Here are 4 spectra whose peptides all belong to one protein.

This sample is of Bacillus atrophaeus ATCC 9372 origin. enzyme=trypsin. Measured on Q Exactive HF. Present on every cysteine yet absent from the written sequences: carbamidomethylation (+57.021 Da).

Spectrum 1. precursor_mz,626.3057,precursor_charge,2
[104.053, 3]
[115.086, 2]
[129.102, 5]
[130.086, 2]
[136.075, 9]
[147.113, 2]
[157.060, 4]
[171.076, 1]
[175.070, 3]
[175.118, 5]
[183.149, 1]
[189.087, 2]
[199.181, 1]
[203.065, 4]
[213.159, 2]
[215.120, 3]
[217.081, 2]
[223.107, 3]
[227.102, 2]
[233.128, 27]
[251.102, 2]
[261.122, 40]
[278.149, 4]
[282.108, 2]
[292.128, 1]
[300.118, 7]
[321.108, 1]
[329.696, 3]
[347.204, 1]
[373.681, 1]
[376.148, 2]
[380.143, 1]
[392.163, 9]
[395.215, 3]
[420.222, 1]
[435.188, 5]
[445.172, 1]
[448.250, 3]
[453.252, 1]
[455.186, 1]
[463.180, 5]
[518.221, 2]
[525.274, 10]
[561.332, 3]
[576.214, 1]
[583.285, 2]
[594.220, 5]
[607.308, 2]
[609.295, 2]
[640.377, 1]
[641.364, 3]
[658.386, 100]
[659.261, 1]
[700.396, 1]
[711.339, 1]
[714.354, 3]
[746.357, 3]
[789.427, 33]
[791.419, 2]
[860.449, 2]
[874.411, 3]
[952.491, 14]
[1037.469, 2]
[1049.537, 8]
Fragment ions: 175.12 y1 +R, 448.25 y4 +SSV, 561.33 y5 +L, 658.39 y6 +P, 329.70 y6++, 789.43 y7 +M, 395.22 y7++, 952.49 y8 +Y, 1049.54 y9 +P, 525.27 y9++, 203.07 b2 +SD, 300.12 b3 +P, 463.18 b4 +Y, 594.22 b5 +M, 640.38 y6-H2O, 641.36 y6-NH3, 282.11 b3-H2O, 445.17 b4-H2O, 576.21 b5-H2O, 175.07 a2, 435.19 a4, 233.13 internal PY-CO, 261.12 internal PY, 376.15 internal DPY, 392.16 internal PYM, 104.05 immonium M, 136.08 immonium Y
Sequence: SDPYMPLSSVR - 99%

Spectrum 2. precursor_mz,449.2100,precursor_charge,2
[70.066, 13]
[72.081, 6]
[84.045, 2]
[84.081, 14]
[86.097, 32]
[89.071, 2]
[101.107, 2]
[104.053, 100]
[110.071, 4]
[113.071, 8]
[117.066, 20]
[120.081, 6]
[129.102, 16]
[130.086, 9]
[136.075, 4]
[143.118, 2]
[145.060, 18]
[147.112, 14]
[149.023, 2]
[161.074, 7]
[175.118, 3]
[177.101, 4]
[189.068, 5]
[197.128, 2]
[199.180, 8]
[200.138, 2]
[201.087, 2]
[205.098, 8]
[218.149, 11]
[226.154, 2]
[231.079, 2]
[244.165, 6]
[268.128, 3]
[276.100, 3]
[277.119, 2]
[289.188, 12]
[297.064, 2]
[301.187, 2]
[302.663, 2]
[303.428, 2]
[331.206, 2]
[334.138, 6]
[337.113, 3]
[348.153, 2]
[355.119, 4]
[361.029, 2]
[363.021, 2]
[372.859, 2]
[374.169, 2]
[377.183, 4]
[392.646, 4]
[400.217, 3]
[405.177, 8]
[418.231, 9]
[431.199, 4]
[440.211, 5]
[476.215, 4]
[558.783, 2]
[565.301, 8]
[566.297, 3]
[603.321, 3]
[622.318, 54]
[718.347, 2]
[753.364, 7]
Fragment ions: 147.11 y1 +K, 218.15 y2 +A, 289.19 y3 +A, 418.23 y4 +E, 565.30 y5 +F, 622.32 y6 +G, 753.36 y7 +M, 377.18 y7++, 145.06 b2 +SG, 276.10 b3 +M, 129.10 y1-H2O, 130.09 y1-NH3, 200.14 y2-H2O, 400.22 y4-H2O, 117.07 a2, 161.07 internal GM-CO, 177.10 internal GF-CO, 189.07 internal GM, 201.09 internal EA, 205.10 internal GF, 277.12 internal FE, 334.14 internal GFE, 348.15 internal FEA, 405.18 internal GFEA, 84.05 immonium E-H2O, 84.08 immonium K-NH3, 101.11 immonium K, 104.05 immonium M, 120.08 immonium F
Sequence: SGMGFEAAK - 99%

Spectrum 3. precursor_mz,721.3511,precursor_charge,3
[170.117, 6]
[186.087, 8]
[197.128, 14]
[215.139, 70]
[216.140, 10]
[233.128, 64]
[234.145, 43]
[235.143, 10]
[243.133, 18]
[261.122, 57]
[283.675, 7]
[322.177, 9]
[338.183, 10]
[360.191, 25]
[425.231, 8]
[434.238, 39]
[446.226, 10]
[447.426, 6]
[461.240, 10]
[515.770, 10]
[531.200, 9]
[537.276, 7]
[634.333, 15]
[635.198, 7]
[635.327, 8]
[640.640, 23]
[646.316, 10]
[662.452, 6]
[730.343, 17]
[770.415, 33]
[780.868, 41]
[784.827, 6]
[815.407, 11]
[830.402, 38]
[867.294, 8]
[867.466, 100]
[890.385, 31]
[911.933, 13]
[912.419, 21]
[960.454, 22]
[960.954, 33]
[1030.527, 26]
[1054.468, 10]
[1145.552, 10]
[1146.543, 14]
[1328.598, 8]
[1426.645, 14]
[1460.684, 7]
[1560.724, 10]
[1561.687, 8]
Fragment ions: 234.15 y2 +SK, 446.23 y4 +PD, 770.42 y7 +PAR, 867.47 y8 +P, 434.24 y8++, 1030.53 y9 +Y, 515.77 y9++, 1145.55 y10 +D, 730.34 y13++ +GQE, 780.87 y14++ +T, 830.40 y15++ +V, 911.93 y16++ +Y, 960.45 y17++ +P, 640.64 y17+++, 243.13 b2 +EL, 1560.72 b14, 425.23 y8-H2O++, 322.18 b3-H2O, 215.14 a2, 186.09 internal GQ, 233.13 internal PY-CO, 261.12 internal PY, 360.19 internal PYV, 461.24 internal PYVT, 537.28 internal PARPD, 634.33 internal PPARPD, 646.32 internal PYVTGQ, 216.14 a2 isotope, 960.95 y17++ isotope
Sequence: ELPYVTGQEDYPPARPDSK - 99%

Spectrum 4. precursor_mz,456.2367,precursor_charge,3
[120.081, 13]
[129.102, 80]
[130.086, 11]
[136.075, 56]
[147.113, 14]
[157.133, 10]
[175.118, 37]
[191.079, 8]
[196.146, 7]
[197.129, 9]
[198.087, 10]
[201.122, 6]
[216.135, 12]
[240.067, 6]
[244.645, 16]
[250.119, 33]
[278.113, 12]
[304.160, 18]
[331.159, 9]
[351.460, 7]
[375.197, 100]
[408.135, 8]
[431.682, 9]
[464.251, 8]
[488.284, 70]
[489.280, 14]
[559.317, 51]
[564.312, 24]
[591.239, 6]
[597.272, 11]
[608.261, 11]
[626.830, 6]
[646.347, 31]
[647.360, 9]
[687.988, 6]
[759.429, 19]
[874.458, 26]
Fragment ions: 175.12 y1 +R, 304.16 y2 +E, 375.20 y3 +A, 488.28 y4 +L, 244.65 y4++, 559.32 y5 +A, 646.35 y6 +S, 759.43 y7 +L, 874.46 y8 +D, 626.83 y11++ +YSK, 278.11 b2 +NY, 608.26 b5 +SKD, 591.24 b5-NH3, 250.12 a2, 201.12 internal LS, 216.14 internal SK, 331.16 internal SKD, 136.08 immonium Y
Sequence: NYSKDLSALAER - 99%

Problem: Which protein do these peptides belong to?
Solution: Metal-dependent hydrolase (BATR1942_01415, A0ABM5LTS1).

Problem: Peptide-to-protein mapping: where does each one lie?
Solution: SDPYMPLSSVR (2-12), SGMGFEAAK (13-21), ELPYVTGQEDYPPARPDSK (106-124), NYSKDLSALAER (249-260).

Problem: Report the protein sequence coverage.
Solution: 51 of 265 residues; coverage 19%.